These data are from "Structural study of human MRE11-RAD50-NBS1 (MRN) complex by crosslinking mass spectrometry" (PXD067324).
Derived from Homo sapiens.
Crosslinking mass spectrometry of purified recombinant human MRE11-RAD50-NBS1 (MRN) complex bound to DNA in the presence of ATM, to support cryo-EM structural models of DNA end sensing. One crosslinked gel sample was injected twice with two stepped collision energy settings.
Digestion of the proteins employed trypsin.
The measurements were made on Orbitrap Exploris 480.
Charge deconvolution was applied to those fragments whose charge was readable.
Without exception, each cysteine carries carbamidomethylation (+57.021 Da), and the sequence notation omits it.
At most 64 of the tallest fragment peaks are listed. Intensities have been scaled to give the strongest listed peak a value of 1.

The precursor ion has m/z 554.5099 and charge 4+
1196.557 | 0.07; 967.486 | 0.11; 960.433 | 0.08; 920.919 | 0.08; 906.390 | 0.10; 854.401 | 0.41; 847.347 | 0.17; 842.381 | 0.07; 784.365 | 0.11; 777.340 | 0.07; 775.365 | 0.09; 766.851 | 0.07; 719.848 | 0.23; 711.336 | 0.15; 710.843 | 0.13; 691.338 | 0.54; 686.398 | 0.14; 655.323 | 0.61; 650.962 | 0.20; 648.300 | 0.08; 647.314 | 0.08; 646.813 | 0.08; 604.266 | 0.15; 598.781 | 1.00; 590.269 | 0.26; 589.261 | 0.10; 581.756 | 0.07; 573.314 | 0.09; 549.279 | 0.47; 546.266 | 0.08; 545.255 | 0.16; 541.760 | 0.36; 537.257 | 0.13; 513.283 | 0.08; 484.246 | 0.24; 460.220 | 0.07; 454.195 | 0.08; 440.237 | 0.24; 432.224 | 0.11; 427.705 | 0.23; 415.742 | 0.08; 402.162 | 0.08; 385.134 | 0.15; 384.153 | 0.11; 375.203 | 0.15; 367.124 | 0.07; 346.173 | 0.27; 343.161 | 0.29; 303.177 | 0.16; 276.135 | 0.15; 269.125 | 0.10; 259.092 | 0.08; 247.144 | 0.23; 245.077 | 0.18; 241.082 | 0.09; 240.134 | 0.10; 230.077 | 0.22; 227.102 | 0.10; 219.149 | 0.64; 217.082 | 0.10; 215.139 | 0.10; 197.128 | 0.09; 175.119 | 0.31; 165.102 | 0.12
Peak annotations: 175.119 y1 +R, 303.177 y2 +Q, 440.237 y3 +H, 691.338 y5 +HN, 346.173 y5++, 854.401 y6 +Y, 427.705 y6++, 967.486 y7 +L, 484.246 y7++, 541.760 y8++ +D, 1196.557 y9 +N, 598.781 y9++, 655.323 y10++ +L, 719.848 y11++ +Q(deam), 784.365 y12++ +E, 920.919 y15++ +GTD, 247.144 b2 +VF, 375.203 b3 +Q, 432.224 b4 +G, 648.300 b6 +TD, 777.340 b7 +E, 906.390 b8 +Q(deam), 537.257 y4-NH3, 590.269 y9-NH3++, 646.813 y10-NH3++, 710.843 y11-H2O++, 711.336 y11-NH3++, 775.365 y12-H2O++, 219.149 a2, 217.082 int. TD, 230.077 int. ND, 241.082 int. EQ(deam)-H2O, 245.077 int. DE, 259.092 int. EQ(deam), 276.135 int. FQ, 343.161 int. LND, 402.162 int. QGTD, 647.314 y10-NH3++ 13C
Top hit: VFQGTDEQ(deam)LNDLYHNHQR
Match confidence: 99%
Close rivals: none
Modified residues: deamidation on Q8
Formula: C95H139N29O33
Theoretical neutral mass: 2214.0090 Da
Explained intensity: 73%
Bonds covered: 14 of 17
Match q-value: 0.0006
Precursor neutral mass: 2214.010 Da